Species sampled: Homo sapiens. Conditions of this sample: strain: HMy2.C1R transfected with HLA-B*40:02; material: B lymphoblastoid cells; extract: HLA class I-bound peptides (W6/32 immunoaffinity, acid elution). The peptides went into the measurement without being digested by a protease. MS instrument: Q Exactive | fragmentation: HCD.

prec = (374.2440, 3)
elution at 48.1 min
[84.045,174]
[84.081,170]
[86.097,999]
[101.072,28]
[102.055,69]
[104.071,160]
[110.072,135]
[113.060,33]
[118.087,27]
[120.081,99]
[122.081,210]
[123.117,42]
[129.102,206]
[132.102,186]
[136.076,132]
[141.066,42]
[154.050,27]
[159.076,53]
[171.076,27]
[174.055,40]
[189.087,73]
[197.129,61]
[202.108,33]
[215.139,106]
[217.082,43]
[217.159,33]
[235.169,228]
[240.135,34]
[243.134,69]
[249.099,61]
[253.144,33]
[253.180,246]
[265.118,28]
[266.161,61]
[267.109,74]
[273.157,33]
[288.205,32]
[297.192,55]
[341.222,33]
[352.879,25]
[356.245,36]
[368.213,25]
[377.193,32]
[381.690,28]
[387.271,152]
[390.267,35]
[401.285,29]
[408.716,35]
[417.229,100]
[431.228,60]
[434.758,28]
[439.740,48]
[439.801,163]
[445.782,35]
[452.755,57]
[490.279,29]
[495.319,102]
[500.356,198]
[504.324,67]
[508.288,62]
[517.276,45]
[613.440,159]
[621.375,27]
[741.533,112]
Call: LEHKIIIRV
Conf.: confident
Elemental formula: C52H93N15O12
Calculated mass: 1119.7128 Da
Precursor mass error: -2.4 ppm
Cleavages seen: 7 of 8
Observed mass: 1119.710 Da
Peak labels:
84.045,E-H2O immonium
84.081,K-NH3 immonium
86.097,L/I immonium
102.055,E immonium
110.072,H immonium
118.087,y1
215.139,a2
243.134,b2
249.099,int EH-H2O
266.161,int HK
267.109,int EH
387.271,y3
439.801,y7^2
490.279,b4-H2O
495.319,y8-H2O^2
500.356,y4
504.324,y8^2
508.288,b4
613.440,y5
621.375,b5
741.533,y6